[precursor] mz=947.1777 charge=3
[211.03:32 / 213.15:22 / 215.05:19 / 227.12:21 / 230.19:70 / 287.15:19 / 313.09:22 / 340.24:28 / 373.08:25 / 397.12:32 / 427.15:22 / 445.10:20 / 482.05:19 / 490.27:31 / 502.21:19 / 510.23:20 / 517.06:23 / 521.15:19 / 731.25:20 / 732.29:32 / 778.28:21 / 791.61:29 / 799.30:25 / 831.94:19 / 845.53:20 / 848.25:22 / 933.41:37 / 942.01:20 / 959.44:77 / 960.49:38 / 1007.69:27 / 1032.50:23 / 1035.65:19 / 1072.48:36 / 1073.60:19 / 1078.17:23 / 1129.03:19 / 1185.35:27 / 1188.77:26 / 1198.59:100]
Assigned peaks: 373.08 [b4-H2O], 490.27 [b5], 732.29 [y6], 791.61 [y14++], 799.30 [b16++], 845.53 [y7], 848.25 [y15++], 933.41 [b10], 959.44 [y8], 960.49 [y8 isotope], 1032.50 [b11], 1072.48 [y9], 1073.60 [y9 isotope]
Putative peptide: AM(+15.99)TAVVSGAEVILPLEGLINIDEEIAR
Assignment confidence: good
Elemental formula: C124H211N31O42S | Calculated mass: 2838.5049 Da | Precursor error: +2.3 ppm | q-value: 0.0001 | Protein: Valine--tRNA ligase (valS, Q05873) | Protein's organism: Bacillus subtilis | Neutral mass: 2838.511 Da

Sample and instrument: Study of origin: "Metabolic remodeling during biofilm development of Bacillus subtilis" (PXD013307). The sample derives from Bacillus subtilis subsp. subtilis NCIB 3610 = ATCC 6051 = DSM 10. Recorded for this sample: strain: NCIB 3610; material: pellicle biofilm cells; time: 32 h. The proteins were cleaved with trypsin. Tandem mass spectra were obtained by HCD. Fragment tolerance: 0.5 m/z.